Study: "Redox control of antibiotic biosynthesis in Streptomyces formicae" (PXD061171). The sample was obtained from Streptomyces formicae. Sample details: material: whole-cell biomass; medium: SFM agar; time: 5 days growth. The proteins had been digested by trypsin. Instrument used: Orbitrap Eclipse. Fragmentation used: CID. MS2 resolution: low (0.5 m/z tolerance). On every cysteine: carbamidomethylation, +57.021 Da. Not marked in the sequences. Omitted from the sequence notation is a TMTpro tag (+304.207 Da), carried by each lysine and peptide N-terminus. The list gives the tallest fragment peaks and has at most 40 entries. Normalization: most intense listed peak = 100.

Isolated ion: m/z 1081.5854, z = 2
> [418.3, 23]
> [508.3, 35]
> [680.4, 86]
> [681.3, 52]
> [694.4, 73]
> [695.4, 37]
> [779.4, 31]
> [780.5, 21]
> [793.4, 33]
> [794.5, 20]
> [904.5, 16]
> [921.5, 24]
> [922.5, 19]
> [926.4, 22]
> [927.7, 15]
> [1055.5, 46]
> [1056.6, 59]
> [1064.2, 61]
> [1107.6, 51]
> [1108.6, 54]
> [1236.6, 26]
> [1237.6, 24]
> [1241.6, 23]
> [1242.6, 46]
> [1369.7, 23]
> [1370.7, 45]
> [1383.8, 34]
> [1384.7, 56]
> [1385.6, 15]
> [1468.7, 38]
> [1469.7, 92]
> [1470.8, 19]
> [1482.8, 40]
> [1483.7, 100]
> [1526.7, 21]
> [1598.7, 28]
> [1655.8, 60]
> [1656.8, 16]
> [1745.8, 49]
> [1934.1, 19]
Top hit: LFDVFEGEQVGEGK
Estimated confidence: 99%
Calculated mass: 2161.1552 Da
Explained intensity: 45%
Backbone bonds with an ion: 9 of 13
Taxon: Streptomyces formicae
Precursor neutral mass: 2161.156 Da
Order taken from the database: F2-D3, G7-E8, G11-E12, G13-K14
Ion assignments: b1 = 418.3, y2 = 508.3, b3 = 680.4, y4 = 694.4, y4 M+1 = 695.4, b4 = 779.4, y5 = 793.4, y5 M+1 = 794.5, y6-NH3 = 904.5, y6 = 921.5, b5 = 926.4, b6 = 1055.5, y8 = 1107.6, y9 = 1236.6, y9 M+1 = 1237.6, b8 = 1241.6, b9 = 1369.7, y10 = 1383.8, b10 = 1468.7, y11 = 1482.8